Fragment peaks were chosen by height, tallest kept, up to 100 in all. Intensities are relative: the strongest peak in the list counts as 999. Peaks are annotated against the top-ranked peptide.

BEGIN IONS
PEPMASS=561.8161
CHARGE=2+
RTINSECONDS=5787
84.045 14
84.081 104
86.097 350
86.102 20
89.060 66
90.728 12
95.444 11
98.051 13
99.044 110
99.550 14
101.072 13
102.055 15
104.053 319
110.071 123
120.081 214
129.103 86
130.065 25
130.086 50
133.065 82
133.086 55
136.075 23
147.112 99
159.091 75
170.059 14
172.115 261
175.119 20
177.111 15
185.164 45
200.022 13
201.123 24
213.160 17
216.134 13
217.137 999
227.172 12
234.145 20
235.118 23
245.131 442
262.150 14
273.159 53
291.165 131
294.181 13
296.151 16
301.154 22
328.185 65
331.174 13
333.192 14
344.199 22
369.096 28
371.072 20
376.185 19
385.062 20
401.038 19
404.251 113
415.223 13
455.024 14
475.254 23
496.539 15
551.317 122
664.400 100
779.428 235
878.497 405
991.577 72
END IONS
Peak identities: 217.137 a2, 245.131 b2, 878.497 y8, 86.097 Imm-L/I, 104.053 Imm-M, 779.428 y7, 120.081 Imm-F, 291.165 y3, 551.317 y5, 404.251 y4, 84.081 Imm-K-NH3, 664.400 y6, 147.112 y1, 129.103 y1-H2O, 991.577 y9, 328.185 int. LVD, 273.159 y3-H2O, 130.086 y1-NH3, 185.164 int. LV-CO, 475.254 int. VDIF, 344.199 b3, 234.145 y2, 376.185 int. DIF, 213.160 int. LV, 216.134 y2-H2O
Proposed peptide: MLVDIFLGSK (0.99)
PTMs: none
Mass error: +1.9 ppm
Protein: RecQ-like DNA helicase BLM (BLM, P54132)
Location: 1113-1122
Protein's organism: Homo sapiens
Observed mass: 1121.618 Da
Residues whose order the peaks leave open: none

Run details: The sample is from Homo sapiens. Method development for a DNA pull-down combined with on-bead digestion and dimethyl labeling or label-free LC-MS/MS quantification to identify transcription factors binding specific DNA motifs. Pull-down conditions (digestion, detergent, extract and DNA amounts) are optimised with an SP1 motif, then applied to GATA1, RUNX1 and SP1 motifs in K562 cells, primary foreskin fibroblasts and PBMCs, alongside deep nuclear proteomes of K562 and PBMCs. Experimental condition: method: label-free. The fragments were produced by HCD.